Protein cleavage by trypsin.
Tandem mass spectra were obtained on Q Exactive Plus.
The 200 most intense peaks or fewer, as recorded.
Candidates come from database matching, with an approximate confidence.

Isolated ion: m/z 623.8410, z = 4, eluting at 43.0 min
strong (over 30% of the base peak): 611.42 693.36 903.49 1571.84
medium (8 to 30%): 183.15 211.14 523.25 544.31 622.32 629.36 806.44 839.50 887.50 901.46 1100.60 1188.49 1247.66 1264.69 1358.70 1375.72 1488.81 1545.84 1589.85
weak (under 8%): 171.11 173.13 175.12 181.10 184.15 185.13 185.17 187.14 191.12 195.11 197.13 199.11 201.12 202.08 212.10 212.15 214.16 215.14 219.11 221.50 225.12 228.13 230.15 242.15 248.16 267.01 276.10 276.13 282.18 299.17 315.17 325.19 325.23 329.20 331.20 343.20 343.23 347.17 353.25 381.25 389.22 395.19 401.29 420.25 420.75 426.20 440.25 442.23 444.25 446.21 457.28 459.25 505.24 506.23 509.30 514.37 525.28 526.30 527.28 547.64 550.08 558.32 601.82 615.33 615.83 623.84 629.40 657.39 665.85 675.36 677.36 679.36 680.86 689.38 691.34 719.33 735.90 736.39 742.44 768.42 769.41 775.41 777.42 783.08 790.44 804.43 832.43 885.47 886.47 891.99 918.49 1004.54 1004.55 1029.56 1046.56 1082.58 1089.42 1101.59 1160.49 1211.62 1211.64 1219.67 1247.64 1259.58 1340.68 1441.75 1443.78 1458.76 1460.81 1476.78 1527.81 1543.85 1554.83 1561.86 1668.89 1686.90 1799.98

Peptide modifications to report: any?
Yes, the peptide is modified: oxidation on M20.

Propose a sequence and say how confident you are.
KTLNSLEDKAFQLTPIAVQM[+15.9949]TK [high, 99%]

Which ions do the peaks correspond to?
[(248.16, "y2+"), (395.19, "y3+"), (523.25, "y4+"), (693.36, "y6+"), (806.44, "y7+"), (903.49, "y8+"), (1004.55, "y9+"), (918.49, "y16++"), (679.36, "y18+++"), (230.15, "b2+"), (343.23, "b3+"), (457.28, "b4+"), (544.31, "b5+"), (657.39, "b6+"), (329.20, "b6++"), (901.46, "b8+"), (1029.56, "b9+"), (1100.60, "b10+"), (1247.66, "b11+"), (1375.72, "b12+"), (1488.81, "b13+"), (1589.85, "b14+"), (1686.90, "b15+"), (1799.98, "b16+"), (331.20, "y3-CH4SO+"), (459.25, "y4-CH4SO+"), (505.24, "y4-H2O+"), (506.23, "y4-NH3+"), (558.32, "y5-CH4SO+"), (629.36, "y6-CH4SO+"), (675.36, "y6-H2O+"), (742.44, "y7-CH4SO+"), (839.50, "y8-CH4SO+"), (886.47, "y8-NH3+"), (325.23, "b3-H2O+"), (440.25, "b4-NH3+"), (526.30, "b5-H2O+"), (527.28, "b5-NH3+"), (768.42, "b7-H2O+"), (769.41, "b7-NH3+"), (442.23, "b8-H2O++"), (1082.58, "b10-H2O+"), (615.33, "b11-H2O++"), (1358.70, "b12-NH3+"), (735.90, "b13-H2O++"), (736.39, "b13-NH3++"), (1571.84, "b14-H2O+"), (1668.89, "b15-H2O+"), (891.99, "b16-NH3++"), (629.40, "a6+"), (1219.67, "a11+"), (1460.81, "a13+"), (1561.86, "a14+"), (623.84, "precursor++++"), (171.11, "internal AV"), (173.13, "internal SL-CO"), (181.10, "internal TP-H2O"), (183.15, "internal PI-CO"), (185.13, "internal IA"), (187.14, "internal TL-CO"), (191.12, "internal AF-CO"), (197.13, "internal TL-H2O"), (199.11, "internal TP"), (201.12, "internal SL"), (202.08, "internal NS"), (211.14, "internal PI"), (214.16, "internal QL-CO"), (215.14, "internal TL"), (219.11, "internal AF"), (228.13, "internal LN"), (242.15, "internal QL"), (276.13, "internal FQ"), (282.18, "internal PIA"), (299.17, "internal AVQ"), (315.17, "internal LNS"), (325.19, "internal QLT-H2O"), (343.20, "internal QLT"), (347.17, "internal AFQ"), (381.25, "internal PIAV"), (389.22, "internal FQL"), (446.21, "internal AVQM[+15.9949]"), (184.15, "internal PI-CO iso1"), (212.15, "internal PI iso1")]

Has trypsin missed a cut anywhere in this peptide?
missed=2; after K1 and K9.